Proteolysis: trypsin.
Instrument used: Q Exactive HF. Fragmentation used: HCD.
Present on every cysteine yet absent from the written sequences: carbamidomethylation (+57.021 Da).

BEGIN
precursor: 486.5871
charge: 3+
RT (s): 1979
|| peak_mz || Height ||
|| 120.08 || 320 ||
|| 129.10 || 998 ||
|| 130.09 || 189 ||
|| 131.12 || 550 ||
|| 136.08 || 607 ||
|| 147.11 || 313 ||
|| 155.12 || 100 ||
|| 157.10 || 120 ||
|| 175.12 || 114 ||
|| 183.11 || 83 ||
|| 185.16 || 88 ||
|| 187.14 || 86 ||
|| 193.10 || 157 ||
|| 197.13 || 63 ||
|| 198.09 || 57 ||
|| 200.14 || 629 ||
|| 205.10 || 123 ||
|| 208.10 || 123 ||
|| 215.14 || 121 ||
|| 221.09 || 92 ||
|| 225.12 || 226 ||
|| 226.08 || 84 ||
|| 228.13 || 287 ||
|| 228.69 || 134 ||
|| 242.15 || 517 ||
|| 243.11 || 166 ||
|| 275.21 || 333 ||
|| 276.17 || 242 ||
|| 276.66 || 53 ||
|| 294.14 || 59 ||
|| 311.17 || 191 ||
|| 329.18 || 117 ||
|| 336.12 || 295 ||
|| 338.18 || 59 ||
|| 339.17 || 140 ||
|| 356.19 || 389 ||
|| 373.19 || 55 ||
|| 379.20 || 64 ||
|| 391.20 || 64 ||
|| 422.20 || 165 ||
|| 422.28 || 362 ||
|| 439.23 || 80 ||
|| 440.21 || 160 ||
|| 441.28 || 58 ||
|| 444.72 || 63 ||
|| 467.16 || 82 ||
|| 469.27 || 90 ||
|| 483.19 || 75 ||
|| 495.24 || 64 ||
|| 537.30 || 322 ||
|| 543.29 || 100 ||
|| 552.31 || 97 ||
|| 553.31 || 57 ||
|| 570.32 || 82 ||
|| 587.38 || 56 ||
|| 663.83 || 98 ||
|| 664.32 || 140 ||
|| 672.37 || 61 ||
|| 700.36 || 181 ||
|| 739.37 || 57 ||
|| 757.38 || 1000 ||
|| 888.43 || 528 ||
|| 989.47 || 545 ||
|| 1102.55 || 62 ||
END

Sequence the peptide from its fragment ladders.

Precursor neutral mass is 1456.739 Da (m/z 486.5871, charge state 3+).

Reading from the C-terminal end, the y series starts at water plus a proton (19.018):
y1 147.11: +128.09 = K
y2 275.21: +128.10 = K
y3 422.28: +147.07 = F
y4 537.30: +115.02 = D
y5 700.36: +163.06 = Y
y6 757.38: +57.02 = G
y7 888.43: +131.05 = M
y8 989.47: +101.04 = T
y9 1102.55: +113.08 = L/I
The gap from the last y ion to the whole peptide (MH+) is 355.20, which corresponds to a gap, not read here

Take a proton (1.007) as the start and read the b series from the N-terminus:
b2 242.15: +241.14 = a gap that fits L/I + Q (order open)
b3 356.19: +114.04 = N
b4 469.27: +113.08 = L/I
b5 570.32: +101.05 = T

Reading, N- to C-terminus: <gap 241.14>NLTMGYDFKK (unresolved stretches are given as masses). Each L may be isoleucine.

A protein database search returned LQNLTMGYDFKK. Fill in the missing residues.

241.14: LQ, 241.143 by calculation
Its calculated mass is 1456.738 Da, and the precursor gives 1456.739.

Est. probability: 99%
Peak labels: 120.08 imm. F; 129.10 y1-H2O; 130.09 y1-NH3; 136.08 imm. Y; 147.11 y1; 187.14 int LT-CO; 193.10 int GY-CO; 197.13 int LT-H2O; 200.14 int NL-CO; 215.14 int LT; 221.09 int GY; 225.12 b2-NH3; 228.13 int NL; 242.15 b2; 243.11 int QN; 275.21 y2; 276.17 int FK; 311.17 int NLT-H2O; 329.18 int NLT; 336.12 int GYD; 338.18 b3-H2O; 339.17 b3-NH3; 356.19 b3; 379.20 y6²⁺; 391.20 int DFK; 422.28 y3; 441.28 a4; 444.72 y7²⁺; 467.16 int MGYD; 469.27 b4; 483.19 int GYDF; 495.24 y8²⁺; 537.30 y4; 552.31 b5-H2O; 570.32 b5; 663.83 y11-H2O²⁺; 664.32 y11-NH3²⁺; 700.36 y5; 739.37 y6-H2O; 757.38 y6; 888.43 y7; 989.47 y8; 1102.55 y9